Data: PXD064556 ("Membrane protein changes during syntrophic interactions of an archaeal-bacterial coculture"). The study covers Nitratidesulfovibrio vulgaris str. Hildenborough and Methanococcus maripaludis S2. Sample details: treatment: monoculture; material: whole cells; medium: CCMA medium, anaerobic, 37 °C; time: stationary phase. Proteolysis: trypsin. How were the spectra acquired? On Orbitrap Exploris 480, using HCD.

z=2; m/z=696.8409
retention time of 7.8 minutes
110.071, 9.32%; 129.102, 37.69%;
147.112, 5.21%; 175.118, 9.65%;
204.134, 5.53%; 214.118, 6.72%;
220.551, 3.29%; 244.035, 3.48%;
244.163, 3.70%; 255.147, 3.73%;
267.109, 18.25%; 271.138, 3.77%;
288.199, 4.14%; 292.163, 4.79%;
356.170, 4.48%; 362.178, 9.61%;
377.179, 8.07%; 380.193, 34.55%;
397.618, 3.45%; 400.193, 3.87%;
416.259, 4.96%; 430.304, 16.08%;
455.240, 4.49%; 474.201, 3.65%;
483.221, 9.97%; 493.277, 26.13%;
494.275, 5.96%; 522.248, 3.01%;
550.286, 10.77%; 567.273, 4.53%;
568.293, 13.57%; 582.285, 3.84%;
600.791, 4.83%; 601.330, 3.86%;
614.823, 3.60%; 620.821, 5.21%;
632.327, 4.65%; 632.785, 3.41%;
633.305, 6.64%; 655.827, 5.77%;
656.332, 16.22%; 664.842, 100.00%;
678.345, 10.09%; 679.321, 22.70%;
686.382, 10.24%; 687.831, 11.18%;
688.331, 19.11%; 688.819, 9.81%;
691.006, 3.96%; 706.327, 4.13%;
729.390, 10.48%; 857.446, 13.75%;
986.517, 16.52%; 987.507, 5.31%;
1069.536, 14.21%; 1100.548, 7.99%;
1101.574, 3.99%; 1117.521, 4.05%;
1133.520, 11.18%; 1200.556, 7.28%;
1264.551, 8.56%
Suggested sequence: KMM[+15.9949]EQQNAQIR
Reliability: highly likely
Runners-up: KM[+15.9949]MEQQNAQIR [less likely]
The peaks do not settle the modification site.
Modified residues: oxidation on M3 | Chemical formula: C55H97N19O19S2 | Theoretical neutral mass: 1391.6650 Da | Intensity explained: 18% | Bond coverage: 8 of 10 | Protein match: Iron-sulfur cluster carrier protein (MMP0704, Q6LZC5) | Protein positions: 23-33 | Taxon: Methanococcus maripaludis | Observed mass: 1391.667 Da | Order not shown by the fragments: M3-E4, N7-A8
Interpreted peaks for the first candidate: 175.118 y_1; 288.199 y_2; 416.259 y_3; 567.273 y_9(2+); 601.330 y_5; 632.785 y_10(2+); 687.831 parent-H2O(2+); 688.331 parent-NH3(2+); 729.390 y_6; 857.446 y_7; 1133.520 y_9; 1200.556 b_10-H2O; 1264.551 y_10